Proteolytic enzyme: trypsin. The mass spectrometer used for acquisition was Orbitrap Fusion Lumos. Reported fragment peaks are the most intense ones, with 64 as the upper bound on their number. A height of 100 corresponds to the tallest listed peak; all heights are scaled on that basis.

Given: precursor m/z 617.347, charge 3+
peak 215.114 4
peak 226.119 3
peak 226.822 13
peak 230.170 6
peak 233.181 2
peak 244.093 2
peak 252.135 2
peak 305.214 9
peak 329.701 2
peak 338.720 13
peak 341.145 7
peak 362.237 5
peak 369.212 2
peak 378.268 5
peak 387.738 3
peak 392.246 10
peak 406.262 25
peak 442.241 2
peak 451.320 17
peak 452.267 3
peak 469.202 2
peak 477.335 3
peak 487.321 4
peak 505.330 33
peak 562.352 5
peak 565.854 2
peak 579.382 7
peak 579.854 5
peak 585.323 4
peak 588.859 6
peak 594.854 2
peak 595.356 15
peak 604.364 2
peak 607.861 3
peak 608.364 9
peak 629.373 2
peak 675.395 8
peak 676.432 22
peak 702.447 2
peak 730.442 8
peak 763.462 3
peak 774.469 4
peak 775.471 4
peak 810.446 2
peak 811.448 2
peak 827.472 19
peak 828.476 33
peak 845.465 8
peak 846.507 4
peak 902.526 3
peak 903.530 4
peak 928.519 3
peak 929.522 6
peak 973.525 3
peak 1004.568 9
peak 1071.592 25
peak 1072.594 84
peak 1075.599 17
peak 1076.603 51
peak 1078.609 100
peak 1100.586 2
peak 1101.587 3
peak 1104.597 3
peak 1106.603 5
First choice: (tmtpro)-SLPQDQNSPQK(tmtpro)
Estimated confidence: 99%
Elemental formula: C67[13C]14H134N18[15N]4O26
Theoretical neutral mass: 1849.0191 Da
Protein match: Homogentisate 1,2-dioxygenase (hmgA, Q6MIH3)
Position in protein: 33-43
Protein's organism: Bdellovibrio bacteriovorus
Measured neutral mass: 1849.019 Da
Cleavage: one end was not made by the enzyme
Fragment assignments: whole tag 305.214 | y_3^2 338.720 | internal PQD 341.145 | b_1 392.246 | y_1 451.320 | internal PQDQ 469.202 | a_2 477.335 | b_2-18 487.321 | b_2 505.330 | y_2-17 562.352 | y_2 579.382 | y_3 676.432 | a_4 702.447 | b_4 730.442 | y_4 763.462 | b_5 845.465 | b_6 973.525